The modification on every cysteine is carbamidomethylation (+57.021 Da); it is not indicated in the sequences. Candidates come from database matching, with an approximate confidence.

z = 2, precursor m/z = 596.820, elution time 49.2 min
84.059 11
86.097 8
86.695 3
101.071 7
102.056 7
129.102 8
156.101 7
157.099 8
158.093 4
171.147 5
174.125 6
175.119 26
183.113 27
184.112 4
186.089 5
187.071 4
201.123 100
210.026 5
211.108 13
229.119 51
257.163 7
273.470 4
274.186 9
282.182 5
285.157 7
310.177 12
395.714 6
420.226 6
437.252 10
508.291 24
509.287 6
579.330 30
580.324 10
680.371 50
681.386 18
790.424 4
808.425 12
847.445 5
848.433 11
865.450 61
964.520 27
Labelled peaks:
* 101.071 = imm. Q
* 102.056 = a1
* 158.093 = y1-NH3
* 175.119 = y1
* 201.123 = a2
* 211.108 = b2-H2O
* 229.119 = b2
* 257.163 = y2-NH3
* 274.186 = y2
* 285.157 = int. VGQ
* 310.177 = b3-H2O
* 395.714 = y7-H2O++
* 420.226 = y3-NH3
* 437.252 = y3
* 508.291 = y4
* 579.330 = y5
* 680.371 = y6
* 790.424 = y7-H2O
* 808.425 = y7
* 847.445 = y8-H2O
* 848.433 = y8-NH3
* 865.450 = y8
* 964.520 = y9
Candidates:
- EVVGQTAAYVR | 0.99
Modified residues: none | Formula: C52H85N15O17 | Intensity explained: 77% | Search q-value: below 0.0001 | Protein's organism: Streptococcus pneumoniae | Measured neutral mass: 1191.625 Da | Order not shown by the fragments: E1-V2

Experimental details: Species listed for the study: Streptococcus pneumoniae TIGR4 and Streptococcus pneumoniae D39. Sample conditions: strain: TIGR4; genotype: wild type; material: cell lysate; extract: size-exclusion fractions 4-5, >10 kDa, SDS-PAGE band. Enzyme used for proteolysis: trypsin. The peptides were measured on Q Exactive HF.